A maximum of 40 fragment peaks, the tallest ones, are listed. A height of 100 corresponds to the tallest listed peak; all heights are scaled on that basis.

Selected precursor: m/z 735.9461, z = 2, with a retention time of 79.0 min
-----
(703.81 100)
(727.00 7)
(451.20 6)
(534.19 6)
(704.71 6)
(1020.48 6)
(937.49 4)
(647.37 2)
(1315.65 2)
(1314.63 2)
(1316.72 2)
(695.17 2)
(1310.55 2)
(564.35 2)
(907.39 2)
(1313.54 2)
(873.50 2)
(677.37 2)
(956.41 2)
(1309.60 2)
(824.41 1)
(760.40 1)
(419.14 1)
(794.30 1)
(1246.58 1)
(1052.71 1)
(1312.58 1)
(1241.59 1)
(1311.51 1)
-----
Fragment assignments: 451.20 y1 +K[TMTpro] | 564.35 y2 +I | 677.37 y3 +L | 937.49 y5 +IM[Oxidation] | 419.14 b1 +[TMTpro]-N | 534.19 b2 +D | 647.37 b3 +I | 794.30 b4 +M[Oxidation] | 907.39 b5 +L | 1020.48 b6 +I | 727.00 precursor-18^2
Peptide call: [TMTpro]-NDIM[Oxidation]LIK[TMTpro] 0.99
Precursor error: +0.2 ppm
Explained intensity: 23%
Cleavages seen: 6 of 6
Observed mass: 1469.878 Da
Cleavage: one end was not made by the enzyme

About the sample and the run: The sample was taken from Homo sapiens. The sample: strain: THP-1; material: cells, anti-FLAG immunoprecipitate; treatment: anti-FLAG pull-down; mixed bait: parental, FLAG-KANSL2, FLAG-KANSL3, FLAG-KAT8. Digest: trypsin. Precursors were fragmented using CID; instrument: Orbitrap Fusion Lumos. Fragments were measured at unit resolution, so match them within 0.5 m/z.